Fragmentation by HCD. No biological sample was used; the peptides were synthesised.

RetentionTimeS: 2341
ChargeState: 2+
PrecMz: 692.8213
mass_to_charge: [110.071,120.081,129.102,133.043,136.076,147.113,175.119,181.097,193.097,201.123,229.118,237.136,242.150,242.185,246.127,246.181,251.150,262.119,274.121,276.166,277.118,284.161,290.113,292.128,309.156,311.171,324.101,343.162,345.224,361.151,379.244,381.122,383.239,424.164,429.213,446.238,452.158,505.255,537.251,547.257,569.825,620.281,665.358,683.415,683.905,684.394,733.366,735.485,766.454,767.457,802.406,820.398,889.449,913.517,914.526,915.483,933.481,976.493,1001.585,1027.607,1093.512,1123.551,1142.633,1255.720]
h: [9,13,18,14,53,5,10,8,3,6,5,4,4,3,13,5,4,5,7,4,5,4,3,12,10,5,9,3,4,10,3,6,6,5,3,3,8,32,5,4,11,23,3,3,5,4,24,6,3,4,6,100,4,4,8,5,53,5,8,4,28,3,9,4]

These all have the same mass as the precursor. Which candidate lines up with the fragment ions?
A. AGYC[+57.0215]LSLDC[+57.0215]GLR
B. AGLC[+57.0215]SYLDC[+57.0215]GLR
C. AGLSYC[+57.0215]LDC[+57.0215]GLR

Answer: A
In terms of matched b and y ions, the counts are 11 for A, 6 for B and 6 for C.

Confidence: high
Peaks accounted for: 175.12 is y1, 345.22 is y3, 505.26 is y4, 620.28 is y5, 733.37 is y6, 820.40 is y7, 933.48 is y8, 1093.51 is y9, 547.26 is y9^2, 292.13 is b3, 452.16 is b4, 274.12 is b3-H2O, 424.16 is a4, 201.12 is internal LS, 229.12 is internal LD, 324.10 is internal YC[+57.0215], 361.15 is internal C[+57.0215]LS, 381.12 is internal GYC[+57.0215], 133.04 is immonium C(cam), 136.08 is immonium Y